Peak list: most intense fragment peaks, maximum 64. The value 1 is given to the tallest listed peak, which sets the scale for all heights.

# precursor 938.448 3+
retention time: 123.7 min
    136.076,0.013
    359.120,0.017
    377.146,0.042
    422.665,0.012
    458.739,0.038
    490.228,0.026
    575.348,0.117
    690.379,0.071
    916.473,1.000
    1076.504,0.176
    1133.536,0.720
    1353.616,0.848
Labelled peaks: y5 (575.348) | y6 (690.379) | y8 (916.473) | y8^2+ (458.739) | y9 (1076.504) | y10 (1133.536) | y12 (1353.616) | b3 (377.146) | b4 (490.228) | imm. Y (136.076)
Interpretation: DFNLLEQTETLGVGYGC[+57.0215]PEDSLISR [fairly confident]
Chemical formula: C121H189N31O44S; Monoisotopic mass: 2812.3225 Da; Share of listed intensity explained: 99%; Cleavages seen: 8 of 24; Protein match: Laminin subunit alpha-4 (LAMA4, Q16363); Position in protein: 1211-1235; Organism: Homo sapiens; Residues whose order the peaks leave open: D1-N3, L5-V13, G14-Y15, P18-E19, S21-R25

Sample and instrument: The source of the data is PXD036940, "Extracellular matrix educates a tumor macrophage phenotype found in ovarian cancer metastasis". The sample was obtained from Homo sapiens. Conditions of this sample: clinical group: ovarian cancer metastasis; extract: ECM enrichment, urea solubilization, trypsin digest. The digest was prepared with trypsin. Spectrometer: Q Exactive.